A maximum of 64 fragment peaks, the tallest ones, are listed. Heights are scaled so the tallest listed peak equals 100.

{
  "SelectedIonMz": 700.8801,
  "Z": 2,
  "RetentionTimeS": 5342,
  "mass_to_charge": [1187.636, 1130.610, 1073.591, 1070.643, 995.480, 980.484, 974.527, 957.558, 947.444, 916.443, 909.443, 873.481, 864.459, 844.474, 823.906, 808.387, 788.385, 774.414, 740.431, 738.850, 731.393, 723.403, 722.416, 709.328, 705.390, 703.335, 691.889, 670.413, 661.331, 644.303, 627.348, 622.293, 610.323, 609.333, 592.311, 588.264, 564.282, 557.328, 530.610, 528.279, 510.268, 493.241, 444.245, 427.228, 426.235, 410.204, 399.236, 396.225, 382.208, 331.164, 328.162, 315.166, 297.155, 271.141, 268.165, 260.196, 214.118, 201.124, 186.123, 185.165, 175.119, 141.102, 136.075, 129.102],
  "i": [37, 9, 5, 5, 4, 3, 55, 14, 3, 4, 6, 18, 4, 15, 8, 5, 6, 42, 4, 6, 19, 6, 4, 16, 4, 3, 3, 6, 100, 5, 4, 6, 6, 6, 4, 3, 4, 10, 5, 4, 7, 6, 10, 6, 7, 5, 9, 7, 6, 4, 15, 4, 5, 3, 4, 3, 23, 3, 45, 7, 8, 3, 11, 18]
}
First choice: NVGGVTVLPPYER [very high, 99%]
PTMs: none
Chemical formula: C63H101N17O19
Calculated monoisotopic mass: 1399.7460 Da
Share of listed intensity explained: 65%
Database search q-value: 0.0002
Peak assignments: y1 +R (175.119); y4 +PYE (564.282); y5 +P (661.331); y6 +L (774.414); y7 +V (873.481); y8 +T (974.527); y9 +V (1073.591); y10 +G (1130.610); y11 +G (1187.636); b2 +NV (214.118); b3 +G (271.141); b4 +G (328.162); b5 +V (427.228); b6 +T (528.279); b7 +V (627.348); b8 +L (740.431); y5-17 (644.303); b5-17 (410.204); b6-18 (510.268); b7-18 (609.333); b7-17 (610.323); b8-18 (722.416); b8-17 (723.403); a2 (186.123); a5 (399.236); internal-VT (201.124); internal-GGVT (315.166); Imm-Y (136.075)

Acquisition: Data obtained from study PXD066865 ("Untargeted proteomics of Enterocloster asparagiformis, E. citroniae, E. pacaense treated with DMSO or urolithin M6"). Conditions of this sample: material: cell lysate; treatment: vehicle (DMSO); time: 4 h. Digestion of the proteins employed trypsin. Run on Orbitrap Fusion.